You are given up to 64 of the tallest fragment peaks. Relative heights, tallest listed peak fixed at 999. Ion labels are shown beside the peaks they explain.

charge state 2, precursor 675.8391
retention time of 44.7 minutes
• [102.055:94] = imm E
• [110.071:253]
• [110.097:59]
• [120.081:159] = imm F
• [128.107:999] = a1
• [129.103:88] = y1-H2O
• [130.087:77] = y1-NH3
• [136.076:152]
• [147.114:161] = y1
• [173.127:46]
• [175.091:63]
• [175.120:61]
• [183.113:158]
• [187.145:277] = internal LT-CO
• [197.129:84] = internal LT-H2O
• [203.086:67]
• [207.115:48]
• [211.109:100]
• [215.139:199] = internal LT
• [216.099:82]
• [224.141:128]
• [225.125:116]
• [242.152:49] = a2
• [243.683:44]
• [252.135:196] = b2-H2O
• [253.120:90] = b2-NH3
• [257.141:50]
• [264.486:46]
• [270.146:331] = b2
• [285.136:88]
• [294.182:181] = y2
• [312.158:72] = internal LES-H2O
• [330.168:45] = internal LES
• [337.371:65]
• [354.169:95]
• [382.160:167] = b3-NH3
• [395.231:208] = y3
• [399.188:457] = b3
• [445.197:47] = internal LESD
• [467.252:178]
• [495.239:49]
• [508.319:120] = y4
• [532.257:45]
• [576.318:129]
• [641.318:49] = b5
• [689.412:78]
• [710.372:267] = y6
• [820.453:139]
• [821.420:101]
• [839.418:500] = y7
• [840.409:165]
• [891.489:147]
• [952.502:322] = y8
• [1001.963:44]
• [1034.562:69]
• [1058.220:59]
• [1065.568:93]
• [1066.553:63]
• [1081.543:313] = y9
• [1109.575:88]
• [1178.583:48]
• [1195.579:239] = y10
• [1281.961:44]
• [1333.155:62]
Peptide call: (ac)-LNELESDLTFK
Estimated confidence: high
Next best: none
Chemical formula: C60H95N13O22; Error: -5.8 ppm; Bond coverage: 9 of 10; Protein match: Pyridoxal-dependent decarboxylase domain-containing protein 1 (PDXDC1, Q6P996); Location: 552-562; Stretches of unproven order: S6-D7

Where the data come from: The sample under study is from Homo sapiens. Digestion protease: trypsin. The method of fragmentation was HCD.